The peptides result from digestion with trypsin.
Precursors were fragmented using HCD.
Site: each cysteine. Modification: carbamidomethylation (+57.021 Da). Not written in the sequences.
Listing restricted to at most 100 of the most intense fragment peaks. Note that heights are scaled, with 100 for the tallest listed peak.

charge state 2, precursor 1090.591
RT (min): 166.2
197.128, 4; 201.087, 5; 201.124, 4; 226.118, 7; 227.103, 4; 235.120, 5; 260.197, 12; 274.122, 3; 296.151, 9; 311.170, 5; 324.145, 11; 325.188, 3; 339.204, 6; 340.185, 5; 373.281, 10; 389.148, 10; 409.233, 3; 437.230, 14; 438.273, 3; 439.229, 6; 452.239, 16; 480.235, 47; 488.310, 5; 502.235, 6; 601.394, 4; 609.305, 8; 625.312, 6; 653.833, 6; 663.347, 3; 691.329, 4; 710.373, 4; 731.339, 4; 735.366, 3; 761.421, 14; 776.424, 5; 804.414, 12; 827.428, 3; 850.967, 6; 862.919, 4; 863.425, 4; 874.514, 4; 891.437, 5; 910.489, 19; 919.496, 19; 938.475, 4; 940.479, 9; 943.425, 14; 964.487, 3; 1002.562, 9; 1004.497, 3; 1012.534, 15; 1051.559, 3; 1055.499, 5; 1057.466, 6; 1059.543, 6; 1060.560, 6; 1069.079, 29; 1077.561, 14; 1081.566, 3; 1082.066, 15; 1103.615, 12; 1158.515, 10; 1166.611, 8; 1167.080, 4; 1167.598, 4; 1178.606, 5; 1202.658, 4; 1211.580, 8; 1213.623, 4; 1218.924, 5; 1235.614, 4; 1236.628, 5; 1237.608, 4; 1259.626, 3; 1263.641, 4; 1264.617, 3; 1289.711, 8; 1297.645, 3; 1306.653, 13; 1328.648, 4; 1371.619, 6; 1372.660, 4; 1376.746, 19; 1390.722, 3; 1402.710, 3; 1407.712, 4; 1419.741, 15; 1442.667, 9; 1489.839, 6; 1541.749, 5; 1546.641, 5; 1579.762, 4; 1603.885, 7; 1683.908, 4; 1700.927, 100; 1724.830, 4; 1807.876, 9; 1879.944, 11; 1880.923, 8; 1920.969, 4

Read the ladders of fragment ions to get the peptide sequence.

At charge 2+, a precursor m/z of 1090.591 gives a neutral mass of 2179.167 Da.

y ladder (C-terminus first), start = water + proton (19.018):
y2 260.197: +241.179 = a gap consistent with K + L/I
y3 373.281: +113.084 = L/I
y4 488.310: +115.029 = D
y5 601.394: +113.084 = L/I
y6 761.421: +160.027 = C(+57.02)
y7 874.514: +113.093 = L/I
y 1002.562: +128.048 = a gap consistent with Q, or A + G
y 1103.615: +101.053 = T
y 1289.711: +186.096 = a gap consistent with W, or S + V
y 1376.746: +87.035 = S
y 1489.839: +113.093 = L/I
y 1603.885: +114.046 = N
y 1700.927: +97.042 = P
Subtracting the last y ion from MH+: 479.25 = an unread stretch

Here is the b series, read from the N-terminus and starting from a proton (1.007):
b 480.235: +479.228 = an unread stretch
b 691.329: +211.094 = a gap consistent with N + P
b 804.414: +113.085 = L/I
b 891.437: +87.023 = S
b 1235.614: +344.177 = an unread stretch
b 1306.653: +71.039 = A
b 1419.741: +113.088 = L/I
b 1579.762: +160.021 = C(+57.02)
b 1807.876: +228.114 = a gap consistent with D + L/I, or E + V
b 1920.969: +113.093 = L/I
Remaining mass between the last b ion and MH+ - H2O: 241.20 = a gap consistent with K + L/I

From b 1235.614, y 1002.562 and the neutral mass: 56.99 = G

Reading, N- to C-terminus: <479.228>PNLS<186.096>TGALCLDL<241.179> (unresolved stretches are given as masses). L stands for leucine or isoleucine, which have the same mass.

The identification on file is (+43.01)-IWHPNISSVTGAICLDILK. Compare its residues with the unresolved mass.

479.228: (+43.01)-IWH, 479.228 by calculation
186.096: SV, 186.100 by calculation
241.179: LK, 241.179 by calculation
Peptide mass: 2179.146 Da (calculated).

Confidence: 0.99
Assigned peaks:
260.197 → y2
373.281 → y3
488.310 → y4
601.394 → y5
761.421 → y6
874.514 → y7
1002.562 → y9
1103.615 → y10
1289.711 → y12
1376.746 → y13
1489.839 → y14
1603.885 → y15
1700.927 → y16
850.967 → y16++
919.496 → y17++
1012.534 → y18++
480.235 → b3
691.329 → b5
804.414 → b6
891.437 → b7
1077.561 → b9
1178.606 → b10
1235.614 → b11
1306.653 → b12
653.833 → b12++
1419.741 → b13
710.373 → b13++
1579.762 → b14
1807.876 → b16
1920.969 → b17
1683.908 → y16-NH3
910.489 → y17-H2O++
1059.543 → b9-H2O
609.305 → b11-H2O++
1402.710 → b13-NH3
452.239 → a3
776.424 → a6
1081.566 → parent-H2O++
1082.066 → parent-NH3++
201.124 → internal-IS
235.120 → internal-HP
274.122 → internal-IC
296.151 → internal-WH-CO
324.145 → internal-WH
325.188 → internal-PNI
389.148 → internal-CLD
502.235 → internal-ICLD